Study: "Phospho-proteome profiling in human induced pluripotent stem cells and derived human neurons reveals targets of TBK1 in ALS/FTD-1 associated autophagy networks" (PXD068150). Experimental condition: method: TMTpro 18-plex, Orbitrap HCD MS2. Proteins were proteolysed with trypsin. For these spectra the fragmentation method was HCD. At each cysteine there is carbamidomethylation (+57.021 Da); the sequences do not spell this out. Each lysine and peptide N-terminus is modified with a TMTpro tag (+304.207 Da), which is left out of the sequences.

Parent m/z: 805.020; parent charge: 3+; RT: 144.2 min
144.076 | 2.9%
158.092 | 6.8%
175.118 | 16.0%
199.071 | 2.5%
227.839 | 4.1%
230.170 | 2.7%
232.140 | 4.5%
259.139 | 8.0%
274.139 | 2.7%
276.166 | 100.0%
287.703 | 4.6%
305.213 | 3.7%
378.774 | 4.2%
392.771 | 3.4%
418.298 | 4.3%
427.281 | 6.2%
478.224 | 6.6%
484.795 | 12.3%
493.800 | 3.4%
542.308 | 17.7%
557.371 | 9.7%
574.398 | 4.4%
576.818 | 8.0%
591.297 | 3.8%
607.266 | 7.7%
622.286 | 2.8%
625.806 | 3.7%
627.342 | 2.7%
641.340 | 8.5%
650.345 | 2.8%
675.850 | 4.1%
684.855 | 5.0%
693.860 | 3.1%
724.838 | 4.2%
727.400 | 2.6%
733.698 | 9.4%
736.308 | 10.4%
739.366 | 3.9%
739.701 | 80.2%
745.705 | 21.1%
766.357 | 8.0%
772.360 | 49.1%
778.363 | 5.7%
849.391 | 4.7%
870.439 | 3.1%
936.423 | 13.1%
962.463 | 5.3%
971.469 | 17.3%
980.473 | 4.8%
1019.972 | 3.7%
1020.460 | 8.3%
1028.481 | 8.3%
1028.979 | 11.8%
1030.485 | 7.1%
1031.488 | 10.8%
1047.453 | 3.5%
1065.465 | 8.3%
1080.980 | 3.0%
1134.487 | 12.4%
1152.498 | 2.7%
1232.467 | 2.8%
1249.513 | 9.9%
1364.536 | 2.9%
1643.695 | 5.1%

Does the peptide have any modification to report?
Yes (phosphorylation on S5 and phosphorylation on S8).

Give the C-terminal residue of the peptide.
Arginine, symbol R.

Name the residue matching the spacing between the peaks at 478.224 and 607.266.
The spacing comes out at 129.042. That corresponds to glutamate (E), residue mass 129.043.

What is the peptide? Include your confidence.
LRPIS(ph)DDS(ph)ESIEESDTR
ID confidence: high, 99%

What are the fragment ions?
* 276.166 = y2
* 772.360 = prec-H3PO4+++
* 542.308 = b7-H3PO4++
* 175.118 = y1
* 936.423 = y8
* 1134.487 = y10-H3PO4
* 484.795 = b6-H3PO4++
* 736.308 = y6
* 1249.513 = y11-H3PO4
* 557.371 = b2-NH3
* 1020.460 = b15-H3PO4++
* 1065.465 = y9
* 259.139 = y2-NH3
* 607.266 = y5
* 158.092 = y1-NH3
* 478.224 = y4
* 427.281 = b5-H3PO4++
* 849.391 = y7
* 287.703 = b2++
* 574.398 = b2
* 418.298 = b1
* 591.297 = b7++
* 305.213 = whole tag
* 625.806 = b8-H3PO4++
* 1047.453 = y9-H2O
* 392.771 = b4++
* 1364.536 = y12-H3PO4
* 1232.467 = y10